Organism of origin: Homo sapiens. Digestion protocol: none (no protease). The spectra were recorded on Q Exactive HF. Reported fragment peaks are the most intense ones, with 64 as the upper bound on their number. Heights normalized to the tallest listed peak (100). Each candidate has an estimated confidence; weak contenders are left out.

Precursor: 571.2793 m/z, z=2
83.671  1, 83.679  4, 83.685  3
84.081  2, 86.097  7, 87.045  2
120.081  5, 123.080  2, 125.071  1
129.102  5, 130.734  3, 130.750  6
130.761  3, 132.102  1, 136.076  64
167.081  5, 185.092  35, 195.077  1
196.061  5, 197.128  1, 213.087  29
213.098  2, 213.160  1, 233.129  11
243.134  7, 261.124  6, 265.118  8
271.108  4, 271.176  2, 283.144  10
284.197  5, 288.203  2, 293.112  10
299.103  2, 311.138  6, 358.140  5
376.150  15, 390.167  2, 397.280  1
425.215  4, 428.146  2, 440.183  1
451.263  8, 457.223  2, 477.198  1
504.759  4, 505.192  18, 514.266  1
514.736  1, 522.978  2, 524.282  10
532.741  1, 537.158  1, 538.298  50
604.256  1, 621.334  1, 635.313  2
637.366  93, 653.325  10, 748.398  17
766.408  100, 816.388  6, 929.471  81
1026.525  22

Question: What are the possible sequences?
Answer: DPYEVSYRI (99%)

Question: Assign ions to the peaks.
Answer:
ion	m/z
imm(L/I)	86.097
y1	132.102
imm(Y)	136.076
a2	185.092
b2-H2O	195.077
b2	213.087
internal PY-CO	233.129
internal PY	261.124
internal YE-CO	265.118
y2-NH3	271.176
y2	288.203
internal YE	293.112
b3-H2O	358.140
b3	376.150
internal PYE	390.167
y3	451.263
a4	477.198
y8-H2O++	504.759
b4	505.192
y4	538.298
b5	604.256
y5	637.366
y6-H2O	748.398
y6	766.408
y7	929.471
y8	1026.525

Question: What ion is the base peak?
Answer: m/z 766.408 is labelled y6, which refers to the last 6 residues (EVSYRI), charge 1+.

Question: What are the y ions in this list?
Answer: y1, y2, y3, y4, y5, y6, y7 and y8.